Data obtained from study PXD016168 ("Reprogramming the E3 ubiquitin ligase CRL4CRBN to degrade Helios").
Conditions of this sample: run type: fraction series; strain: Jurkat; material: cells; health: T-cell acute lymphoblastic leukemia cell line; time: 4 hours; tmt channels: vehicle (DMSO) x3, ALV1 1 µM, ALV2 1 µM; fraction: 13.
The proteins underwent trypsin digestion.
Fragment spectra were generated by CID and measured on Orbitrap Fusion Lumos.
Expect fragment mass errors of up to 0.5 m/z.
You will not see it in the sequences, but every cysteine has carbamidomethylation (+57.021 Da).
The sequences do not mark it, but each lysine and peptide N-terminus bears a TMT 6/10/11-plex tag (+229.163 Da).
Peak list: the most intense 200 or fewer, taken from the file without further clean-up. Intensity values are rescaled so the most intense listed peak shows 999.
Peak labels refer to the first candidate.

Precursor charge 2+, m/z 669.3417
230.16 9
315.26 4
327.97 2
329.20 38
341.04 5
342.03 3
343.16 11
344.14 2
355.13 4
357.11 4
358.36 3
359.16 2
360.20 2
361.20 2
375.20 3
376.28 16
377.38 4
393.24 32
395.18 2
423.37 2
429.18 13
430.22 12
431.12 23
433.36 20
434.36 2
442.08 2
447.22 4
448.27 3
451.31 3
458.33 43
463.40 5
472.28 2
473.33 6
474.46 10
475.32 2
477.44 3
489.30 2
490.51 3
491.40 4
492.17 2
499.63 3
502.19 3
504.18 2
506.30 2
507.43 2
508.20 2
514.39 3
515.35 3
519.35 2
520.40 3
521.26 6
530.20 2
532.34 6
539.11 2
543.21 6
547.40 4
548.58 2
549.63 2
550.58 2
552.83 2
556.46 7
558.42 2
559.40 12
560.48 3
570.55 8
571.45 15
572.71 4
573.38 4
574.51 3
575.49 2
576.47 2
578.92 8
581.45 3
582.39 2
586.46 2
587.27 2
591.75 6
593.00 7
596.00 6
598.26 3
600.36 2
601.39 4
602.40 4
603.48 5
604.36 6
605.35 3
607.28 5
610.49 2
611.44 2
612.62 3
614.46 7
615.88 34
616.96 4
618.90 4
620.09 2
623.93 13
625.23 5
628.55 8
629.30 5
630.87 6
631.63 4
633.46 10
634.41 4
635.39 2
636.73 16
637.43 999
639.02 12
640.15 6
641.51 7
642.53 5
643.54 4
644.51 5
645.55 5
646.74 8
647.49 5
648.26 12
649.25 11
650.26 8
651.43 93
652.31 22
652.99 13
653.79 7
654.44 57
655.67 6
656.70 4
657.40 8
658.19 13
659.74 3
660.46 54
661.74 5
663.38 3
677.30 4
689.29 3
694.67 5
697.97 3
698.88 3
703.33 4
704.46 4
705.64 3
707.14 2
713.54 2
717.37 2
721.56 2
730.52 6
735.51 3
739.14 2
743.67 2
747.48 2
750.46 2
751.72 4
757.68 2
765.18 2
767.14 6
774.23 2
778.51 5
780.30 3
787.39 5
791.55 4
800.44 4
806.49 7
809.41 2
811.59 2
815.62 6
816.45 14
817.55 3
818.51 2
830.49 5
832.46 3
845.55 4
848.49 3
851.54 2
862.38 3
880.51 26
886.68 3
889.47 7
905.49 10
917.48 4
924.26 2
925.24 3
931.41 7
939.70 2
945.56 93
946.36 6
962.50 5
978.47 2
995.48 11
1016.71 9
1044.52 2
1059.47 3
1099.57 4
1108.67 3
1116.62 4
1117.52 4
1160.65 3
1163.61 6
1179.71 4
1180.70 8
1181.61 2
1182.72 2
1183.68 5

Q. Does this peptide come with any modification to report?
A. Yes. Reportable: oxidation on M8.

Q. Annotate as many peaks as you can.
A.
393.24	y3+
880.51	y7+
458.33	b2+
945.56	b6+
651.43	y5-NH3+
660.46	prec-H2O++
652.31	y5-NH3+ iso1

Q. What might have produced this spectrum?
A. IDLVCDAM(ox)R
Match confidence: 98%
Other possibilities: none close

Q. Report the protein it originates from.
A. Elongator complex protein 1 (ELP1, O95163), residues 816 to 824.